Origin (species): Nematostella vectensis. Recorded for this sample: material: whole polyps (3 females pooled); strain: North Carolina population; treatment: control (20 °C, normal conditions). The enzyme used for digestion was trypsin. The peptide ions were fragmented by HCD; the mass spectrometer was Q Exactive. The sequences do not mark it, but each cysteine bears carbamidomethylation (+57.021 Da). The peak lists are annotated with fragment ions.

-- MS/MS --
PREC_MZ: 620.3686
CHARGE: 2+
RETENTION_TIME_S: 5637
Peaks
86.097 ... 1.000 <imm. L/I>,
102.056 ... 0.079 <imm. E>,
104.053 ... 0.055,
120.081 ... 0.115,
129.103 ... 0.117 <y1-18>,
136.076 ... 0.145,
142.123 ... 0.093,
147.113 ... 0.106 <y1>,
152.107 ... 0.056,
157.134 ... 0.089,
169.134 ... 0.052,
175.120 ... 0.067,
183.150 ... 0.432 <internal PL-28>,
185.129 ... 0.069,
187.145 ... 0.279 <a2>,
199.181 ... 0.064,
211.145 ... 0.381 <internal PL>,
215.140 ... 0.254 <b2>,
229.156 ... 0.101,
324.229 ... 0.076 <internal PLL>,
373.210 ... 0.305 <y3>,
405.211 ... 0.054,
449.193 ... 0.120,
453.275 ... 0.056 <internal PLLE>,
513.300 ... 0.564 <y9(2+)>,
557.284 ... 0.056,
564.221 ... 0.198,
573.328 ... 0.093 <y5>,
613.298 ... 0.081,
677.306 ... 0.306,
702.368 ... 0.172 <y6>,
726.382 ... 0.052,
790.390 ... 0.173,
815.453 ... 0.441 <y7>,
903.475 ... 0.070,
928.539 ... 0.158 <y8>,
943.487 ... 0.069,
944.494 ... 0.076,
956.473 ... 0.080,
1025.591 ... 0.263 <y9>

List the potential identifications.
- LTPLLESLPEK (confidence 0.99)

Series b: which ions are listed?
b2.

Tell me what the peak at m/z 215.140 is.
Identity of m/z 215.140: b2 - the first 2 residues (LT), charge 1+.

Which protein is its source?
3-hydroxyacyl-CoA dehydrogenase type-2 (NEMVEDRAFT_v1g163220, A7RVM2), residues 200 to 210.

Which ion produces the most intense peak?
m/z 86.097 is assigned as imm. L/I, that is, the immonium ion of leucine or isoleucine.